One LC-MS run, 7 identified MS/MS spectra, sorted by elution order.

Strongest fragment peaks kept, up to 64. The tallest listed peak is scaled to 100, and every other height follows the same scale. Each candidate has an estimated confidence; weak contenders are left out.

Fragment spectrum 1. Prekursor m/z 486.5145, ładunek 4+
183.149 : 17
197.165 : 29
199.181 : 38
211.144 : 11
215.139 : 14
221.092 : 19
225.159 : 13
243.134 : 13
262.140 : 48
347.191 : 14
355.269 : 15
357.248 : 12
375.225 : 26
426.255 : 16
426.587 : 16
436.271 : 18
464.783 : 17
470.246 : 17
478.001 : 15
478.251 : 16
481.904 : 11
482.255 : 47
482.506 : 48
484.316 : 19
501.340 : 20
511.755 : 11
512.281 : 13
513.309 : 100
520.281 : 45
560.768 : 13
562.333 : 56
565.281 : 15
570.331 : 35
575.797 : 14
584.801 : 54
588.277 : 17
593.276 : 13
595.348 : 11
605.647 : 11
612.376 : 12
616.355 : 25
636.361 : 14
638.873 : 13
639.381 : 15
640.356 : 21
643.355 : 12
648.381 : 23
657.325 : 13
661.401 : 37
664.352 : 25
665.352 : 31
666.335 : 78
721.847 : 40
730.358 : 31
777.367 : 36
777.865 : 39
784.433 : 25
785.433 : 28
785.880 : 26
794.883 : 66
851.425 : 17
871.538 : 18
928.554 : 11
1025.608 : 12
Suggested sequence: KLIEQYELREEHIDK
Confidence in the match: 99%
Interpreted peaks: 225.16 -> b2-NH3; 262.14 -> y2; 347.19 -> y8 3+; 355.27 -> b3; 375.23 -> y3; 482.26 -> p-NH3 4+; 482.51 -> p-NH3 4+ 13C; 484.32 -> b4; 512.28 -> y4; 520.28 -> y8 2+; 575.80 -> y9-H2O 2+; 584.80 -> y9 2+; 595.35 -> b5-NH3; 605.65 -> y14 3+; 612.38 -> b5; 657.33 -> y10-H2O 2+; 666.34 -> y10 2+; 721.85 -> y11-NH3 2+; 730.36 -> y11 2+; 785.88 -> y12-H2O 2+; 794.88 -> y12 2+; 851.43 -> y13 2+

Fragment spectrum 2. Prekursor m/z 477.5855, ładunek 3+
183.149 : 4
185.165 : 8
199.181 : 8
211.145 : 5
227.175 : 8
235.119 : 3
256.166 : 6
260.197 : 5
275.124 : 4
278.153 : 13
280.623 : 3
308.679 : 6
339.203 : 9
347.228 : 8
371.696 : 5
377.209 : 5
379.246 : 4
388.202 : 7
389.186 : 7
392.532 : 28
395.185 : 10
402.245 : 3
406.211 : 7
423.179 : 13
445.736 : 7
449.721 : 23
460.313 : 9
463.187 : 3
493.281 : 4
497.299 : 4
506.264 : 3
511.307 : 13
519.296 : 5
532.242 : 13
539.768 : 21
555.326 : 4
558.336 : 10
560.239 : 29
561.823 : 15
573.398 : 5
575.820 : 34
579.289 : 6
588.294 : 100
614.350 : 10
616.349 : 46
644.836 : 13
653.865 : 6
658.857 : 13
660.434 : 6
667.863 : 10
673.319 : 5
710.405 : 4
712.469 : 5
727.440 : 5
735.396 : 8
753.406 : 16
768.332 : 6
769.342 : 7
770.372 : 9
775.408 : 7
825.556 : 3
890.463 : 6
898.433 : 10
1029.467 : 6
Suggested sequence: [+43.0058]-VLPGMHHPIQMK
Confidence in the match: 99%
Interpreted peaks: 256.17 -> b2; 278.15 -> y2; 308.68 -> y5 2+; 339.20 -> int PIQ; 377.21 -> y6 2+; 388.20 -> y3-H2O; 389.19 -> y3-NH3; 392.53 -> y10 3+; 406.21 -> y3; 423.18 -> int PGMH; 445.74 -> y7 2+; 463.19 -> int GMHH; 519.30 -> y4; 539.77 -> y9 2+; 560.24 -> int PGMHH; 588.29 -> y10 2+; 616.35 -> y5; 644.84 -> y11 2+; 753.41 -> y6; 890.46 -> y7

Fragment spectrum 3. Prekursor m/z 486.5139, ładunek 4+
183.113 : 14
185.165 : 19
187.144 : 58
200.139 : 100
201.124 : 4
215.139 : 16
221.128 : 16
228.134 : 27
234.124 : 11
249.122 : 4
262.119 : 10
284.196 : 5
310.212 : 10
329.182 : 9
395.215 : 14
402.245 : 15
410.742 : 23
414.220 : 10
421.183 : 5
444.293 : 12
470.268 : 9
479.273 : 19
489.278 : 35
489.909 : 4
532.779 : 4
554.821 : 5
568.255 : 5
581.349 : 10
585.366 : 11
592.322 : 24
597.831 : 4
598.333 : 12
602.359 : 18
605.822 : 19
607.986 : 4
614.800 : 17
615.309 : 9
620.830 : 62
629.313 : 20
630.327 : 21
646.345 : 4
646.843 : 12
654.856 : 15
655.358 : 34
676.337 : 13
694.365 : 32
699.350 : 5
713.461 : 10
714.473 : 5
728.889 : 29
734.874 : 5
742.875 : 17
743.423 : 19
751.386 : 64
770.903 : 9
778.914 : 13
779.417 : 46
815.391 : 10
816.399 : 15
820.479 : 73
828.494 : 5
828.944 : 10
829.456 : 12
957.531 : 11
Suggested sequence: NITLNFGPQ[+0.9840]HPAAHGVLR
Confidence in the match: 99%
Interpreted peaks: 187.14 -> int IT-CO; 200.14 -> a2; 215.14 -> int IT; 228.13 -> b2; 234.12 -> int NF-CO; 262.12 -> int NF; 329.18 -> b3; 395.22 -> y11 3+; 410.74 -> y8 2+; 414.22 -> y12 3+; 421.18 -> int GPQ[+0.9840]H; 444.29 -> y4; 479.27 -> y9 2+; 581.35 -> y5; 592.32 -> y11 2+; 620.83 -> y12 2+; 694.37 -> y13 2+; 742.88 -> y14-NH3 2+; 751.39 -> y14 2+; 820.48 -> y8; 957.53 -> y9

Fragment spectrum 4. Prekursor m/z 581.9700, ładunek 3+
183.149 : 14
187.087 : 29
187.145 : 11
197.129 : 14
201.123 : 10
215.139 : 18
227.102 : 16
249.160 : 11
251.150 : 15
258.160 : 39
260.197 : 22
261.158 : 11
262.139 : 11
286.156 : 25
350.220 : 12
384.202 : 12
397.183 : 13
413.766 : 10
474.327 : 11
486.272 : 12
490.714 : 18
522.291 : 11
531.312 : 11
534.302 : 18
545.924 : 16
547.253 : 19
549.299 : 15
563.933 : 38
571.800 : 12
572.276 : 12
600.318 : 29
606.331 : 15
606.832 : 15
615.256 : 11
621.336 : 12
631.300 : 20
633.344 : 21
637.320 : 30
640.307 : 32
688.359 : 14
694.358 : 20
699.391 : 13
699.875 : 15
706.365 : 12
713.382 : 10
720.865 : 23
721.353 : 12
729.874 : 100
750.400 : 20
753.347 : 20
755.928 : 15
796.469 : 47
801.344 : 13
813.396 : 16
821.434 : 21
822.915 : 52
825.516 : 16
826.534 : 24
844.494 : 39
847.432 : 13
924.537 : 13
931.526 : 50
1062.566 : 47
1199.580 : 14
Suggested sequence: VWASTHMSPSWTLLK
Confidence in the match: 99%
Interpreted peaks: 187.15 -> y3 2+; 258.16 -> a2; 260.20 -> y2; 286.16 -> b2; 397.18 -> int ASTH; 474.33 -> y4; 600.32 -> y10 2+; 694.36 -> y12 2+; 720.87 -> y13-H2O 2+; 721.35 -> y13-NH3 2+; 729.87 -> y13 2+; 822.92 -> y14 2+; 844.49 -> y7; 931.53 -> y8; 1062.57 -> y9

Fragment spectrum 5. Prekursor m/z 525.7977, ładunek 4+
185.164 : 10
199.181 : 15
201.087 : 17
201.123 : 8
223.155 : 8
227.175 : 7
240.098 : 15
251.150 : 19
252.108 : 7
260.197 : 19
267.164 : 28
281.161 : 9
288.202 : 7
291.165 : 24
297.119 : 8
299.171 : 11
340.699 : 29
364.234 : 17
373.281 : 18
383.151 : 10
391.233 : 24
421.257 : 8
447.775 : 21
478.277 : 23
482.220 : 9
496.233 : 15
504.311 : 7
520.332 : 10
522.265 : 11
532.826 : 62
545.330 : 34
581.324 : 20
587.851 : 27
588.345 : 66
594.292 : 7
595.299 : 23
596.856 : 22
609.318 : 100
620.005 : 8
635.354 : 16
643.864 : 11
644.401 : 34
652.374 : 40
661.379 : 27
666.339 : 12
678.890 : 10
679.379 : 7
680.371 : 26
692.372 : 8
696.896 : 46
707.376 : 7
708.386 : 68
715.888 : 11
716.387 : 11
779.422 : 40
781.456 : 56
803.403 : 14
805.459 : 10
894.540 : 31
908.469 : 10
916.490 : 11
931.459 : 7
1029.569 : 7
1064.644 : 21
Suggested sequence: ILHGGMVAQ[+0.9840]QGLLHVGDIIK
Confidence in the match: 98%
Interpreted peaks: 199.18 -> a2; 201.09 -> int AQ[+0.9840]; 223.16 -> int LH-CO; 227.18 -> b2; 251.15 -> int LH; 252.11 -> int HGG; 260.20 -> y2; 299.17 -> int QGL; 364.23 -> b3; 373.28 -> y3; 383.15 -> int HGGM; 391.23 -> y7 2+; 421.26 -> b4; 447.78 -> y8 2+; 478.28 -> b5; 504.31 -> y9 2+; 532.83 -> y10 2+; 545.33 -> y5; 581.32 -> a6; 587.85 -> y11-H2O 2+; 588.35 -> y11-NH3 2+; 595.30 -> b12-NH3 2+; 596.86 -> y11 2+; 609.32 -> b6; 644.40 -> y6; 652.37 -> y12-H2O 2+; 661.38 -> y12 2+; 696.90 -> y13 2+; 708.39 -> b7; 779.42 -> b8; 781.46 -> y7; 894.54 -> y8; 908.47 -> b9; 1064.64 -> y10

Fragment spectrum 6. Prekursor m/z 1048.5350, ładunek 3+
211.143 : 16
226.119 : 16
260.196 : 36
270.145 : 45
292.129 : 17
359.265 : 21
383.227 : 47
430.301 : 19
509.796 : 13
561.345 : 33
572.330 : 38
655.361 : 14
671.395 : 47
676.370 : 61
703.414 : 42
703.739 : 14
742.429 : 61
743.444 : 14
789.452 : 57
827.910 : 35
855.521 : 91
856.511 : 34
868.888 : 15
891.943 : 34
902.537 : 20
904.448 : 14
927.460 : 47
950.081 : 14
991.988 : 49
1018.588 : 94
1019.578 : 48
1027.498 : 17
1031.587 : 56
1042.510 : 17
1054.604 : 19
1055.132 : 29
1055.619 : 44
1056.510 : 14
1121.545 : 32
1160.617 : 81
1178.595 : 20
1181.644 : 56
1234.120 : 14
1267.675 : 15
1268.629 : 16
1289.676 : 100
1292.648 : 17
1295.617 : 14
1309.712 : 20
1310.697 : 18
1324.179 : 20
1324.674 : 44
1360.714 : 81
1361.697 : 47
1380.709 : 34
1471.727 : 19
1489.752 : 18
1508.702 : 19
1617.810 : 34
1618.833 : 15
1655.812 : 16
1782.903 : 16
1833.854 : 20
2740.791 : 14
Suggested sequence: LAHHLVALYYQSEEQAEEELLDMAVLK at M+1
Confidence in the match: 90%
Interpreted peaks: 260.20 -> y2; 292.13 -> int YQ; 359.27 -> y3; 430.30 -> y4; 509.80 -> b9 2+; 561.35 -> y5; 572.33 -> b5; 655.36 -> b11 2+; 671.40 -> b6; 676.37 -> y6; 742.43 -> b7; 789.45 -> y7; 827.91 -> b14 2+; 855.52 -> b8; 891.94 -> b15 2+; 902.54 -> y8; 927.46 -> b16 2+; 991.99 -> b17 2+; 1018.59 -> b9; 1031.59 -> y9; 1042.51 -> p-NH3 3+; 1056.51 -> b18 2+; 1160.62 -> y10; 1181.64 -> b10; 1234.12 -> b21 2+; 1289.68 -> y11; 1309.71 -> b11; 1360.71 -> y12; 1471.73 -> y13-NH3; 1489.75 -> b26-H2O 2+; 1617.81 -> y14; 1782.90 -> b15; 1833.85 -> y16

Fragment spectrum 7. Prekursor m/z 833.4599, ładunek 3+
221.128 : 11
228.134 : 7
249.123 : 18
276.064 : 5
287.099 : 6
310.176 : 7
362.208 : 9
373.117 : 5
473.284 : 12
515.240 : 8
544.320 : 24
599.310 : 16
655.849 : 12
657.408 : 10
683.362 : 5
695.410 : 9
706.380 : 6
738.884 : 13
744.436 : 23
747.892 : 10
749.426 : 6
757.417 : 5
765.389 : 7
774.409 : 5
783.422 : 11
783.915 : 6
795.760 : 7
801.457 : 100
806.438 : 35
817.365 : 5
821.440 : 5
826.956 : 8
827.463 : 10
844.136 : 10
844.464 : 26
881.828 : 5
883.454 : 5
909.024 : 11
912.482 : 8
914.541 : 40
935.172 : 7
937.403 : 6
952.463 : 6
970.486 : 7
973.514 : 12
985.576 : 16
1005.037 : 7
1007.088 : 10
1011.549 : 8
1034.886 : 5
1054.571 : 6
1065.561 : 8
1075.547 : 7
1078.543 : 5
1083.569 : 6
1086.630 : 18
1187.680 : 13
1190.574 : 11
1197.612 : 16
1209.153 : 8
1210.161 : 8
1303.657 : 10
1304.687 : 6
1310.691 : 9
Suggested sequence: FMVHPAISSINLTTALGSLANIAR at M+1
Confidence in the match: 90%
Interpreted peaks: 228.13 -> int IN; 249.12 -> b4-H2O 2+; 473.28 -> y4; 515.24 -> b4; 544.32 -> y5; 599.31 -> b11 2+; 655.85 -> b12 2+; 657.41 -> y6; 706.38 -> b13 2+; 744.44 -> y7; 747.89 -> b14-H2O 2+; 783.42 -> b15-H2O 2+; 783.92 -> b15-NH3 2+; 801.46 -> y8; 827.46 -> p-NH3 3+; 883.45 -> b8; 912.48 -> b18-NH3 2+; 914.54 -> y9; 952.46 -> b9-H2O; 970.49 -> b9; 985.58 -> y10; 1065.56 -> b10-H2O; 1083.57 -> b10; 1086.63 -> y11; 1187.68 -> y12; 1197.61 -> b11; 1310.69 -> b12

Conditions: The biological source of the sample is Homo sapiens. Sample details: run type: fraction series; material: cell lysate tryptic digest; method: 2D SCX-RP UHPLC-MS/MS, long gradients; fraction: SCX 500 mM salt step. The proteins had been digested by trypsin. Note that fragmentation was by HCD.